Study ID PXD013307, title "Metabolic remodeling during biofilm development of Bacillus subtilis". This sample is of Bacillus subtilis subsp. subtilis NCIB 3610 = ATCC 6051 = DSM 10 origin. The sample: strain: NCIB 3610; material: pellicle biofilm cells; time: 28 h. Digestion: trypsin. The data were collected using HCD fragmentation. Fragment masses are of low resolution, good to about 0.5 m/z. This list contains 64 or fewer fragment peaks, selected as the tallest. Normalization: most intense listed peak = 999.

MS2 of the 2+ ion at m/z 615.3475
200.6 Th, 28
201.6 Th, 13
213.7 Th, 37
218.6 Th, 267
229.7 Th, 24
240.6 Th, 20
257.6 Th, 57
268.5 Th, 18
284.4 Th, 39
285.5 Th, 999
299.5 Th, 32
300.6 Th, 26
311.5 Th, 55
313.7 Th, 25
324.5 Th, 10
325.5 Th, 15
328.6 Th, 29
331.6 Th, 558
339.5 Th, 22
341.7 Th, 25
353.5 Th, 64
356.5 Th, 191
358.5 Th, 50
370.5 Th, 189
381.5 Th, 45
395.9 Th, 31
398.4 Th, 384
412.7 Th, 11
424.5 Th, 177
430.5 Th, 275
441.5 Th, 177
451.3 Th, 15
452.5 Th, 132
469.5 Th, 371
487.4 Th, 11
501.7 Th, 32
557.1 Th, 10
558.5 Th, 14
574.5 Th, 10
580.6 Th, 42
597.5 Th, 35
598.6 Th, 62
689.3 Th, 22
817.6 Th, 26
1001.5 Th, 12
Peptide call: VEALKDEAAKR 90%
Modified residues: none; Molecular formula: C52H92N16O18; Share of listed intensity explained: 5%; Bond coverage: 2 of 10
Peak annotations:
200.6 Th, 28 none
201.6 Th, 13 none
213.7 Th, 37 none
218.6 Th, 267 none
229.7 Th, 24 none
240.6 Th, 20 none
257.6 Th, 57 none
268.5 Th, 18 none
284.4 Th, 39 none
285.5 Th, 999 none
299.5 Th, 32 none
300.6 Th, 26 none
311.5 Th, 55 none
313.7 Th, 25 none
324.5 Th, 10 none
325.5 Th, 15 none
328.6 Th, 29 none
331.6 Th, 558 none
339.5 Th, 22 none
341.7 Th, 25 none
353.5 Th, 64 none
356.5 Th, 191 y3-H2O+
358.5 Th, 50 none
370.5 Th, 189 none
381.5 Th, 45 none
395.9 Th, 31 none
398.4 Th, 384 none
412.7 Th, 11 none
424.5 Th, 177 none
430.5 Th, 275 none
441.5 Th, 177 none
451.3 Th, 15 none
452.5 Th, 132 none
469.5 Th, 371 none
487.4 Th, 11 none
501.7 Th, 32 none
557.1 Th, 10 none
558.5 Th, 14 none
574.5 Th, 10 none
580.6 Th, 42 none
597.5 Th, 35 none
598.6 Th, 62 none
689.3 Th, 22 y6+
817.6 Th, 26 y7+
1001.5 Th, 12 none